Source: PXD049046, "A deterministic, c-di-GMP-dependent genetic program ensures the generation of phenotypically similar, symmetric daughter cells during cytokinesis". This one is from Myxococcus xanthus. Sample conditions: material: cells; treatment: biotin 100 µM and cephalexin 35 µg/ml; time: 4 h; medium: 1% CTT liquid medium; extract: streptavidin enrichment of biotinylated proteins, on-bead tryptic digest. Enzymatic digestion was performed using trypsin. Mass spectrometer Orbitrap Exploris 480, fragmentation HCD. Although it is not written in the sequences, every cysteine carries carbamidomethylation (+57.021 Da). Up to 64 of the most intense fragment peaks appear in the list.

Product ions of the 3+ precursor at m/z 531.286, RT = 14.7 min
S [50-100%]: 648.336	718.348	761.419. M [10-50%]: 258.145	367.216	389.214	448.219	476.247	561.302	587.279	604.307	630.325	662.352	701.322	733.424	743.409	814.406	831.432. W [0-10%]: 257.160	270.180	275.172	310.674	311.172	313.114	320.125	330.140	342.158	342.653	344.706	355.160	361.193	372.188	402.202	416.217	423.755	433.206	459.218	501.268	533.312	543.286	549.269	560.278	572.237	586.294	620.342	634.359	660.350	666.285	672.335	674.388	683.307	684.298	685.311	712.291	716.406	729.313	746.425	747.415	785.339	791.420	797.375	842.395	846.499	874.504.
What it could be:
* VTKGDFIINQSNQK 99%
Modified residues: none | Molecular formula: C69H114N20O23 | Calculated monoisotopic mass: 1590.8366 Da | Explained intensity: 71% | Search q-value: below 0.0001 | Protein match: Elongation factor G 1 (fusA1, Q1D9P5) | Position in protein: 336-349 | Precursor neutral mass: 1590.836 Da | Order taken from the database: V1-D5, Q13-K14
Fragment ions: 275.17 y2, 389.21 y3, 476.25 y4, 604.31 y5, 718.35 y6, 831.43 y7, 416.22 y7++, 501.27 b5, 648.34 b6, 761.42 b7, 874.50 b8, 257.16 y2-H2O, 258.15 y2-NH3, 372.19 y3-NH3, 459.22 y4-NH3, 586.29 y5-H2O, 587.28 y5-NH3, 701.32 y6-NH3, 814.41 y7-NH3, 630.33 b6-H2O, 743.41 b7-H2O, 620.34 a6, 733.42 a7, 320.13 internal-GDF, 330.14 internal-NQS, 402.20 internal-TKGD, 433.21 internal-GDFI, 448.22 internal-KGDF